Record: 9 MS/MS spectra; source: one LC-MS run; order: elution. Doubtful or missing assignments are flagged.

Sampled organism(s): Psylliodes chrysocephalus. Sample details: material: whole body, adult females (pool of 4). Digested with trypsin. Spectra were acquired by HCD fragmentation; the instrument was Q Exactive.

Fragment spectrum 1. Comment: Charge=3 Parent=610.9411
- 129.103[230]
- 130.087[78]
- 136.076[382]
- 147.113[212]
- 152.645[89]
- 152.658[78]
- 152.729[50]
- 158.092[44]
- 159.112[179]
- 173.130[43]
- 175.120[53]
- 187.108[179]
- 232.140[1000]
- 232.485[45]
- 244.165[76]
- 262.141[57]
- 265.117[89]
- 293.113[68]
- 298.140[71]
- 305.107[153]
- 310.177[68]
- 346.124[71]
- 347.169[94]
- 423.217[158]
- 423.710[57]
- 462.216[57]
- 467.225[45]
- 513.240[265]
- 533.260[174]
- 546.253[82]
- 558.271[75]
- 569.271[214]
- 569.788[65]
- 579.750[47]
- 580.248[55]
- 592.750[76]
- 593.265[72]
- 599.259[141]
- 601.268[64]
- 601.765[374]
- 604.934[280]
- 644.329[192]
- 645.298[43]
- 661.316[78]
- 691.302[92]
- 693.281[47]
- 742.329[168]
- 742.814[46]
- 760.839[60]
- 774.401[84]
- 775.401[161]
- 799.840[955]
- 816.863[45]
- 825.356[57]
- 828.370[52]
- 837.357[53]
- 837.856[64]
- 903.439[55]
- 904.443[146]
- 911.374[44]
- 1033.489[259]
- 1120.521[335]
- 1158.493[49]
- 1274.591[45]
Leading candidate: YERDEYENLRDDGR picked at isotope +1
Match probability: 0.99
Marked peaks:
y2	232.140
b12++	799.840
Y immonium	136.076
y9-NH3	1120.521
precursor-NH3+++	604.934
y12+++	513.240
y9++	569.271
b11++	742.329
y7++	423.217
y3	347.169
y11++	691.302
a2	265.117
b2	293.113
y5-NH3	601.268
y12-NH3++	760.839
y13-NH3++	825.356
y1	175.120
b5	693.281
y1-NH3	158.092

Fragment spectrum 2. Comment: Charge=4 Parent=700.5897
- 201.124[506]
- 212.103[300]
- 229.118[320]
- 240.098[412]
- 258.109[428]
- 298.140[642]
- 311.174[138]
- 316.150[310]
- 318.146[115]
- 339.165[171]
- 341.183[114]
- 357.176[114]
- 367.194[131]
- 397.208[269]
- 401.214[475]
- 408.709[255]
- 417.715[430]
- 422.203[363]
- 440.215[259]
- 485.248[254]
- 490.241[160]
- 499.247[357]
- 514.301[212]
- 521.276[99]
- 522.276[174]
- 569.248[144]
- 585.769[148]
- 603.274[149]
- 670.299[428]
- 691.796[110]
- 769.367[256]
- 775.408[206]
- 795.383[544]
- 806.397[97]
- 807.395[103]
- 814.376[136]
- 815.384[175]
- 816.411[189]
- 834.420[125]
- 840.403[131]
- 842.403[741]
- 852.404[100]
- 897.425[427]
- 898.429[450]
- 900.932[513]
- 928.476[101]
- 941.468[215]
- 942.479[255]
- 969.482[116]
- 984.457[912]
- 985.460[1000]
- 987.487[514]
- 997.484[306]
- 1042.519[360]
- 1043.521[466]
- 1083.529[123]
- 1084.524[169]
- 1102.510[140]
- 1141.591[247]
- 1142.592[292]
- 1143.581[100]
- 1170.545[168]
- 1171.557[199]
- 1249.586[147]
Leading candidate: IHRDPNTYPNPDKFDPDNFLPER picked at isotope +2
Match probability: 0.99
Marked peaks:
y13++	795.383
y8	987.487
y15++	900.932
y3	401.214
b7++	417.715
b8++	499.247
b8	997.484
b7-H2O++	408.709
y8-H2O++	485.248
y4	514.301
y6	775.408
b7-H2O	816.411
b4	522.276
b8-H2O++	490.241
int. PDKFD	603.274
y10	1249.586
y9	1102.510
b6++	367.194
b7	834.420
y8-H2O	969.482
int. PDK	341.183
y14++	852.404

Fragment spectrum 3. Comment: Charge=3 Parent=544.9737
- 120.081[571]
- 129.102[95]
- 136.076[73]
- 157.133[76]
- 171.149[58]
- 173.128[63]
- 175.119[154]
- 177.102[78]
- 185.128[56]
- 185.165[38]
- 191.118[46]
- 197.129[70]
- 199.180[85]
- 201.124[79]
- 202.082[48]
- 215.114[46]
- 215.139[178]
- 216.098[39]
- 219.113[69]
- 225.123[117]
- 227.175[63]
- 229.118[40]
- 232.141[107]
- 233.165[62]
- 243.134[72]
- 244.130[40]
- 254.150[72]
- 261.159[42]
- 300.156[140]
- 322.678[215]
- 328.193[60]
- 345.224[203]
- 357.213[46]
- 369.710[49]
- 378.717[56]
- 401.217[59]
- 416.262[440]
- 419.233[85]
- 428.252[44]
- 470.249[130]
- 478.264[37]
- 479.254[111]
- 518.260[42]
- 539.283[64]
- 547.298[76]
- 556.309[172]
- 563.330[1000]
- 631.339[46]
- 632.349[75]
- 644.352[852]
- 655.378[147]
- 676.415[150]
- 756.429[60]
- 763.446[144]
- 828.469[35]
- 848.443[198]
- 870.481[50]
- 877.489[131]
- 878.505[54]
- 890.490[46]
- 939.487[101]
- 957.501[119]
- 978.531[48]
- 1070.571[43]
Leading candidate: KDIAQVTNSLFALGR
Match probability: 0.75
Marked peaks:
y5	563.330
F immonium	120.081
y4	416.262
y3	345.224
b5	556.309
y1	175.119
y6	676.415
b6	655.378
y7	763.446
int. DIA	300.156
y8	877.489
b9-H2O++	470.249
b9	957.501
b9++	479.254
y2	232.141
b9-H2O	939.487
int. VT	201.124
int. IA-CO	157.133
int. FA	219.113
b5-NH3	539.283
int. VT-CO	173.128
int. LF-CO	233.165
b7	756.429
b6++	328.193
b7++	378.717
int. IA	185.128
b7-H2O++	369.710
int. NS	202.082
y9	978.531
b3	357.213
y2-NH3	215.114
int. FA-CO	191.118
b4	428.252
int. LF	261.159
int. DI	229.118
b2	244.130
int. TN	216.098

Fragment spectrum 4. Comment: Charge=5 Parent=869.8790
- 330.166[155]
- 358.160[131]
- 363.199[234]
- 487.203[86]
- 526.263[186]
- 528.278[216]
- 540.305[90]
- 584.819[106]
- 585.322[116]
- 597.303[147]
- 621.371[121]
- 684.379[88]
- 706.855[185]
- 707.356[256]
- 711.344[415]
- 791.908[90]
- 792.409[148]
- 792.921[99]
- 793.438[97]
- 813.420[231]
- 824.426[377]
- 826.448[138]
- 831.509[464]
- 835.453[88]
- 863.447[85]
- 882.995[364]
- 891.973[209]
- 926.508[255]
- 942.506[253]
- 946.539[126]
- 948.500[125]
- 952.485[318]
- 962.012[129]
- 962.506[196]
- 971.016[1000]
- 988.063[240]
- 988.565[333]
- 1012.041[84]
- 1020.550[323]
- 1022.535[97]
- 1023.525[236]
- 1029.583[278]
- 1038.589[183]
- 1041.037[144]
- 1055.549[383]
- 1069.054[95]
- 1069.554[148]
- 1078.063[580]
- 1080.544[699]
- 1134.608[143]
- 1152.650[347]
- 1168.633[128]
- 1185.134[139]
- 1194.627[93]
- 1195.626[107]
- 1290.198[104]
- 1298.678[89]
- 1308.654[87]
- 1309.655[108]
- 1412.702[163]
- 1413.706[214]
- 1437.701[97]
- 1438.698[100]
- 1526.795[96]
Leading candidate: LSLYVALAGIKPHQC(+57.02)LPITIDVGTNNETHLKDPLYIGLR picked at isotope +2
Match probability: 0.90
Marked peaks:
y17++	971.016
y19++	1078.063
b8	831.509
b16++	882.995
b21++	1152.650
b18++ isotope	988.565
y18++	1020.550
b19-H2O++	1029.583
y16++	942.506
b18++	988.063
y15++	891.973
y17-NH3++	962.506
b19++	1038.589
int. TID	330.166
y19-NH3++	1069.554
y20++	1134.608
y21++	1185.134
b15++	826.448
y17-H2O++	962.012
y8	946.539
y5	621.371
y23++	1290.198
y19-H2O++	1069.054
int. PITID	540.305
y18-NH3++	1012.041

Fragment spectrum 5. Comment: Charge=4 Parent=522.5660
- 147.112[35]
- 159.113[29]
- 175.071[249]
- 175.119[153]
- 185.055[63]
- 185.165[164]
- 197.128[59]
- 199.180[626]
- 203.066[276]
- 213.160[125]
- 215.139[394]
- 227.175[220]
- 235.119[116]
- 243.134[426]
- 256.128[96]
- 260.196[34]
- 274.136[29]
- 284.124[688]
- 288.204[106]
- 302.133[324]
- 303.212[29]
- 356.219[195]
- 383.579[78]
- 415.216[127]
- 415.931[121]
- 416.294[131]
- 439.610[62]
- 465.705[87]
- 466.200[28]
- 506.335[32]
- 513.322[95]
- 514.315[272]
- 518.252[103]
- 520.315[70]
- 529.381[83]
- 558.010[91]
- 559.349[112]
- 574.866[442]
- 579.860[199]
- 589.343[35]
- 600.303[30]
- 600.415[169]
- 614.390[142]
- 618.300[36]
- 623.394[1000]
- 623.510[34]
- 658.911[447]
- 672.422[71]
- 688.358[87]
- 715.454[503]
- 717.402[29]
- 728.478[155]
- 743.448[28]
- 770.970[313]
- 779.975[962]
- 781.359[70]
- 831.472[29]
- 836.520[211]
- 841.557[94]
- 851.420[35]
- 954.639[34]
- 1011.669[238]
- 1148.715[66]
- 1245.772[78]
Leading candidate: DSVLIEIAPHGLLQAILKR picked at isotope +1
Match probability: 0.99
Marked peaks:
y11++	623.394
y14++	779.975
b3-H2O	284.124
int. LI-CO	199.180
y13++	715.454
y12++	658.911
y10++	574.866
int. IE	243.134
int. IE-CO	215.139
b3	302.133
y14-H2O++	770.970
b2	203.066
a2	175.071
y9	1011.669
int. LI	227.175
y15++	836.520
int. LIE	356.219
y5	600.415
int. VL-CO	185.165
y6	728.478
y1	175.119
y3	416.294
b4	415.216
int. VL	213.160
y11+++	415.931
int. PH	235.119
y7	841.557
y15+++	558.010
y4	529.381
y11	1245.772
y10+++	383.579
y14+++	520.315
y10	1148.715
b2-H2O	185.055
y12+++	439.610
y8	954.639
y9++	506.335
a3	274.136
y2	303.212

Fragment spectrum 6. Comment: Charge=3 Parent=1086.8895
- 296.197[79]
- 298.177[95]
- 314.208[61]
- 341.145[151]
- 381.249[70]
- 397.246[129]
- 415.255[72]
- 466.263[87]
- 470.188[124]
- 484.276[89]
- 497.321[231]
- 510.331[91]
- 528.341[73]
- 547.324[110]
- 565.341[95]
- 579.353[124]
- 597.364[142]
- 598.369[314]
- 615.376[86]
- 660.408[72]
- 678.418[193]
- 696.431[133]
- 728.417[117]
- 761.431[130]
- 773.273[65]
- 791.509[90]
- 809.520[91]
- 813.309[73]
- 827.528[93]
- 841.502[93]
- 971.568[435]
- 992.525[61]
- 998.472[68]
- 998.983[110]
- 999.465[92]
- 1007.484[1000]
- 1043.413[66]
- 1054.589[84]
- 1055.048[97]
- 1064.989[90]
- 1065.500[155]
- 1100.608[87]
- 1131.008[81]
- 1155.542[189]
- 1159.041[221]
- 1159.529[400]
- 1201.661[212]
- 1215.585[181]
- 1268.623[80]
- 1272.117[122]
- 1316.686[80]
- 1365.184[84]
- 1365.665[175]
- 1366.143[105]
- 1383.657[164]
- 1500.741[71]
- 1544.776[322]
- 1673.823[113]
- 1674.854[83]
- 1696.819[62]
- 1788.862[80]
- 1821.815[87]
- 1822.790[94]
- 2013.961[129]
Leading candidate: VLTTLSVLIGMDPGADEPMDTEPIYTPRPK picked at isotope +2
Match probability: 0.99
Marked peaks:
y18++	1007.484
y8	971.568
y13	1544.776
y5	598.369
y4	497.321
y21++	1159.041
y10	1201.661
y22++	1215.585
y19++ isotope	1065.500
int. DPGA	341.145
b6-H2O	597.364
b7-H2O	696.431
y6	761.431
b4-H2O	397.246
y18	2013.961
int. PGADE	470.188
y23++	1272.117
y14	1673.823
y18-NH3++	998.983
b8	827.528
b8-H2O	809.520
b5-H2O	510.331
y19++	1064.989
y9	1100.608
b6	615.376
y11	1316.686
y15	1788.862
b3-H2O	296.197
b5	528.341
b4	415.255
y18-H2O++	998.472
b3	314.208

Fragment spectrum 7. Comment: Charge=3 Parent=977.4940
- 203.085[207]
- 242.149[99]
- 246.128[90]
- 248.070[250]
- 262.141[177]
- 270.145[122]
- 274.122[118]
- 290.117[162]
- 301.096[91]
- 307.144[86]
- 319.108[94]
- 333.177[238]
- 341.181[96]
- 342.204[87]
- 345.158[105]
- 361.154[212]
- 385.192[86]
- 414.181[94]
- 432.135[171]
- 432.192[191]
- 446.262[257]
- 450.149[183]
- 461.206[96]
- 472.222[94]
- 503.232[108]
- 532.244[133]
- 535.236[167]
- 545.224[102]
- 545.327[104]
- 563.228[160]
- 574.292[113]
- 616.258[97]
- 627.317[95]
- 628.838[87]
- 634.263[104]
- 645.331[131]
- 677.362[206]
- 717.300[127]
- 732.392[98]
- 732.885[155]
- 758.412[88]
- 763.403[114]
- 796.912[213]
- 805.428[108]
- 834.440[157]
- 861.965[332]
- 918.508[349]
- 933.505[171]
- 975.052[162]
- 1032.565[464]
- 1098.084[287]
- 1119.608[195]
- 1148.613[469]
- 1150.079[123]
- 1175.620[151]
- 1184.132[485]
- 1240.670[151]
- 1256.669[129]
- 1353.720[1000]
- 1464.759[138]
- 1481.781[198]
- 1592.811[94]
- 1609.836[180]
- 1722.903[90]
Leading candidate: MASC(+57.02)LATMDILLQQPHSVVASMVLADK picked at isotope +1
Match probability: 0.99
Marked peaks:
y13	1353.720
y22++	1184.132
y21++	1148.613
y17++	918.508
y16++	861.965
y20++	1098.084
y4	446.262
int. SC(+57.02)	248.070
y3	333.177
y15-NH3++	796.912
int. SC(+57.02)L	361.154
b2	203.085
y13++	677.362
y14	1481.781
y11	1119.608
int. ASC(+57.02)L	432.192
b4	450.149
y15	1609.836
y2	262.141
b4-H2O	432.135
y9	933.505
a5	535.236
y18++	975.052
b3	290.117
b5	563.228
y8	834.440
y14-NH3++	732.885
y23++	1240.670
y22-NH3++	1175.620
y14-NH3	1464.759
y12	1256.669
b7-H2O	717.300
int. C(+57.02)L	274.122
y7	763.403
y15++	805.428
int. C(+57.02)LA	345.158
b6	634.263
y5	545.327
b5-H2O	545.224
int. LQ	242.149
y14-H2O++	732.392
b6-H2O	616.258
int. TMDI	461.206
y15-NH3	1592.811
int. ASC(+57.02)	319.108
int. ASC(+57.02)-H2O	301.096
int. C(+57.02)L-CO	246.128
y12++	628.838
int. DIL	342.204

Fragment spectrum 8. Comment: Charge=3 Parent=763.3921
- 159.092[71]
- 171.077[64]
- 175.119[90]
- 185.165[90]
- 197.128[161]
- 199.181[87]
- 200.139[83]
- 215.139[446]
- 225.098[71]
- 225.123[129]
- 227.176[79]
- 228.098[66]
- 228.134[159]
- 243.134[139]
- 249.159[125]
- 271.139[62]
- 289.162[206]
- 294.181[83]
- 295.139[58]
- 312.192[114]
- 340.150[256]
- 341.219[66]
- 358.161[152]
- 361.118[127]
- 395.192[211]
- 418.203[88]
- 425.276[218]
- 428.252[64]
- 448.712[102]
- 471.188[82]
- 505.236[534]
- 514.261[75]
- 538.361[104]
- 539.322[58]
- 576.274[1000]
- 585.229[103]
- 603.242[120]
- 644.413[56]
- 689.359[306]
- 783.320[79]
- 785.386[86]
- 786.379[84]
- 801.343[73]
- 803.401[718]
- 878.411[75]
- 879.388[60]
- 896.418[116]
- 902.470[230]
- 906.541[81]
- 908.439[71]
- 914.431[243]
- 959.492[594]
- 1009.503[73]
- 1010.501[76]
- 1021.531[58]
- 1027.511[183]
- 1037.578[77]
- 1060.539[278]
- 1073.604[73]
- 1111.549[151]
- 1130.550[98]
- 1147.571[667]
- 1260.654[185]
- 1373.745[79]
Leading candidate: EIDMNPTLLISTGVNIASENR picked at isotope +1
Match probability: 0.99
Marked peaks:
y5	576.274
y7	803.401
y11	1147.571
y9	959.492
y4	505.236
a2	215.139
y6	689.359
y10	1060.539
b3-H2O	340.150
b8	914.431
y8	902.470
int. PTLL	425.276
y2	289.162
y12	1260.654
b9	1027.511
int. NI	228.134
b3	358.161
b2	243.134
b2-H2O	225.123
int. DMN	361.118
b5	603.242
b8-H2O	896.418
int. PTL	312.192
int. PTLLI	538.361
b5-H2O	585.229
y11-NH3	1130.550
y1	175.119
y3	418.203
int. LL-CO	199.181
y7-H2O	785.386
y7-NH3	786.379
int. PTL-H2O	294.181
int. NI-CO	200.139
b4-H2O	471.188
int. LL	227.176
y13	1373.745
b9-H2O isotope	1010.501
b7	801.343
b9-H2O	1009.503
int. GVN	271.139

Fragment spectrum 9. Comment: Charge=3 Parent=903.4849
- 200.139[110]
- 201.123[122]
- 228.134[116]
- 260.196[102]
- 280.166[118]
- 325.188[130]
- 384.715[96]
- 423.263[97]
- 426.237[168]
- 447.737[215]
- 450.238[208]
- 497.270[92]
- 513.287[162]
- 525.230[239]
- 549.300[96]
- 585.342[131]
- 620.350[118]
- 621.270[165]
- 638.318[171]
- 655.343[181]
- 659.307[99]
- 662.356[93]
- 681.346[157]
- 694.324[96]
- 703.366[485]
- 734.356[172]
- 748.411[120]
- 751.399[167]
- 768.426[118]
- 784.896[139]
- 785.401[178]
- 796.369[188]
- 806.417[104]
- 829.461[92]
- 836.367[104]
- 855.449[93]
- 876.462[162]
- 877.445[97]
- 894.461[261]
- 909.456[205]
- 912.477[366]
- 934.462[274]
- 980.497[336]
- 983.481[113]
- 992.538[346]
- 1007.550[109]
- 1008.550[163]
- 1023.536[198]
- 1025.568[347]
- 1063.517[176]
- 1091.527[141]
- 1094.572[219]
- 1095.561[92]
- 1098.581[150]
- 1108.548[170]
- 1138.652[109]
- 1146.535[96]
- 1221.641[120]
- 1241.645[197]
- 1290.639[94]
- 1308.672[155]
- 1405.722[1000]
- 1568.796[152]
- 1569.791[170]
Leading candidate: QVENALLSGLLYPSLQALDEEYLK picked at isotope +2
Match probability: 0.99
Marked peaks:
y12	1405.722
y12++	703.366
b9	912.477
b10	1025.568
y8	980.497
b9-H2O	894.461
b5-NH3	525.230
y7	909.456
y6	796.369
b6	655.343
y13++ isotope	785.401
b6-NH3	638.318
y13 isotope	1569.791
y9	1108.548
int. PSLQ	426.237
b7-NH3	751.399
b10-NH3	1008.550
y5	681.346
y11	1308.672
y13	1568.796
y9-NH3	1091.527
y13++	784.896
int. LS	201.123
y10	1221.641
b7	768.426
b2	228.134
a2	200.139
b10-H2O	1007.550
b11	1138.652
y2	260.196
y3	423.263
y11-H2O	1290.639
b8	855.449
int. PSLQA	497.270